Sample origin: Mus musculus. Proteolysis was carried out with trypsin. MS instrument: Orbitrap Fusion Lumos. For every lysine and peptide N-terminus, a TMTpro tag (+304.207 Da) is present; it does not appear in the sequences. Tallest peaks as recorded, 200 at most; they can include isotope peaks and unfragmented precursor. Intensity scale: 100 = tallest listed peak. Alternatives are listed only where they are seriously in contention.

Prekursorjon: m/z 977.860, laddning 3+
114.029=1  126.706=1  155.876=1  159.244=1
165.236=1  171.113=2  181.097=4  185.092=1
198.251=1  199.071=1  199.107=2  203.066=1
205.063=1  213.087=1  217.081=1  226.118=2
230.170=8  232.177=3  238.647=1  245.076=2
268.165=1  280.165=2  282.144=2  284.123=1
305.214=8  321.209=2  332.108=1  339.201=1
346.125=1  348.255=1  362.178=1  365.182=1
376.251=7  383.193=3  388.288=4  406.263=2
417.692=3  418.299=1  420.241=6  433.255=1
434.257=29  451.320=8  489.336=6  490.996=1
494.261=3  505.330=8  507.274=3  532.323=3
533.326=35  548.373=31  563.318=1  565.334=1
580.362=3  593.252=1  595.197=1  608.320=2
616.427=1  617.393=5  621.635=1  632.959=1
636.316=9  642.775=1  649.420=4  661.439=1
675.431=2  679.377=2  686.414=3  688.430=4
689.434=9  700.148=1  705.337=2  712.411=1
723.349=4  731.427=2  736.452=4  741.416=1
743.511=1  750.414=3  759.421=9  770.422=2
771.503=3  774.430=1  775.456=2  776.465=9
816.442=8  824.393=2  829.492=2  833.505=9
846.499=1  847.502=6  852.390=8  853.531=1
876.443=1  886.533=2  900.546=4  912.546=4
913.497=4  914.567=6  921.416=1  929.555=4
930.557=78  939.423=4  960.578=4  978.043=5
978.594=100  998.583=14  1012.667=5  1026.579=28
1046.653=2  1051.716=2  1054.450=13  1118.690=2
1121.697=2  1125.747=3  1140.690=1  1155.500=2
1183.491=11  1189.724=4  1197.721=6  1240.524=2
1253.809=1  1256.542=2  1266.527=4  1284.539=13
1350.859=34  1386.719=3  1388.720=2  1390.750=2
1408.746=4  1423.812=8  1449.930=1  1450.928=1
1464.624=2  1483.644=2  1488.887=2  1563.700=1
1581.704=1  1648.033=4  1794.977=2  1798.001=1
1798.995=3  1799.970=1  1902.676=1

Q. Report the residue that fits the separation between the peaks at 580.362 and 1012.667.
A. The residue mass of lysine (K) with a TMTpro tag is 432.302, which matches the gap of 432.305.

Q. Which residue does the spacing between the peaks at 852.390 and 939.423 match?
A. The match is serine (S): gap 87.033, residue mass 87.032.

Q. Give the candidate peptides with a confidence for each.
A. DSESESDETPTVPQLKEK (almost certain)

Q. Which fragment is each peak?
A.
* 305.214 = cleaved tag
* 332.108 = internal-ESD
* 339.201 = internal-PQL
* 346.125 = internal-ESE
* 420.241 = b_1
* 451.320 = y_1
* 507.274 = b_2
* 580.362 = y_2
* 608.320 = a_3
* 636.316 = b_3
* 675.431 = internal-LKE
* 705.337 = b_4-H2O
* 723.349 = b_4
* 771.503 = internal-PQLK
* 824.393 = a_5
* 852.390 = b_5
* 900.546 = internal-PQLKE
* 921.416 = b_6-H2O
* 930.557 = y_11-H2O 2+
* 939.423 = b_6
* 1012.667 = y_3
* 1054.450 = b_7
* 1125.747 = y_4
* 1155.500 = a_8
* 1183.491 = b_8
* 1253.809 = y_5
* 1256.542 = a_9
* 1266.527 = b_9-H2O
* 1284.539 = b_9
* 1350.859 = y_6
* 1449.930 = y_7
* 1450.928 = y_7 iso1
* 1464.624 = b_11-H2O
* 1563.700 = b_12-H2O
* 1581.704 = b_12
* 1648.033 = y_9

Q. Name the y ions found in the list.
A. y1, y2, y3, y4, y5, y6, y7 and y9.

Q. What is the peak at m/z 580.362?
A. What appears at m/z 580.362 is y_2, namely the last 2 residues (EK), charge 1+.

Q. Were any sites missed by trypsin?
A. Count: 1. Location: after K16.